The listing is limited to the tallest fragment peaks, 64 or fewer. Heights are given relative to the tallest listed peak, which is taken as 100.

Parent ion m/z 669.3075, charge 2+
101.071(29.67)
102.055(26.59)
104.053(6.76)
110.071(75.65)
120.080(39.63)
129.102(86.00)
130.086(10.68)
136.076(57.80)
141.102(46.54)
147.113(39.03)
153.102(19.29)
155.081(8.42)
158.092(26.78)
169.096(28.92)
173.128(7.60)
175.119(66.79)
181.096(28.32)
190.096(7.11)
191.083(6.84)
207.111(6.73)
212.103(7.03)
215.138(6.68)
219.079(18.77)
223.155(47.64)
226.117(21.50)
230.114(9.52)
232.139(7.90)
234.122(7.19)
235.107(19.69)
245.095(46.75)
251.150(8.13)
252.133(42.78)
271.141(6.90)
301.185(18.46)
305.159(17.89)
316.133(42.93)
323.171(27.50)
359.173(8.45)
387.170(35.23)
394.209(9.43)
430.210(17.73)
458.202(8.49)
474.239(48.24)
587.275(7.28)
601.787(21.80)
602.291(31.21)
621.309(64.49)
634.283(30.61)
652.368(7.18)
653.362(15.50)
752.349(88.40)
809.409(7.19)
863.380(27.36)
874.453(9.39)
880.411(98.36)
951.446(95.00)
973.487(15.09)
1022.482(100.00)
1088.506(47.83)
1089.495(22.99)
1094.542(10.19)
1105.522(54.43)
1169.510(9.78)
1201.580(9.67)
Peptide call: APM(ox)AAQMFGNAGR
Estimated confidence: 99%
Also possible: none close
PTMs: oxidation on M3
Molecular formula: C55H88N18O17S2
Theoretical neutral mass: 1336.6016 Da
Mass error: -0.9 ppm
Explained intensity: 59%
Precursor neutral mass: 1336.600 Da
Peaks accounted for: 101.071 -> imm Q, 104.053 -> imm M, 120.080 -> imm F, 141.102 -> a2+, 158.092 -> y1-NH3+, 169.096 -> b2+, 175.119 -> y1+, 191.083 -> int(M(ox)A-CO), 219.079 -> int(M(ox)A), 232.139 -> y2+, 245.095 -> int(PM(ox)), 252.133 -> b3-CH4SO+, 271.141 -> int(AAQ), 316.133 -> b3+, 323.171 -> b4-CH4SO+, 359.173 -> a4+, 387.170 -> b4+, 394.209 -> b5-CH4SO+, 430.210 -> a5+, 458.202 -> b5+, 474.239 -> y5+, 621.309 -> y6+, 752.349 -> y7+, 863.380 -> y8-NH3+, 880.411 -> y8+, 951.446 -> y9+, 1022.482 -> y10+, 1105.522 -> y11-CH4SO+, 1169.510 -> y11+

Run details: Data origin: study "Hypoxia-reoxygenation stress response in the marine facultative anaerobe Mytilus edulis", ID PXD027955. In terms of species, the sample is from Mytilus edulis. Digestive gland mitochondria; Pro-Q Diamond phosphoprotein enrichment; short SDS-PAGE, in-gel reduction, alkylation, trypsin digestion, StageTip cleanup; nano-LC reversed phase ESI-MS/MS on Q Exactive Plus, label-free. Conditions of this sample: material: digestive gland mitochondria; extract: phosphoprotein enrichment; treatment: hypoxia-reoxygenation (10 min anoxia, 15 min reoxygenation). Digestion: trypsin.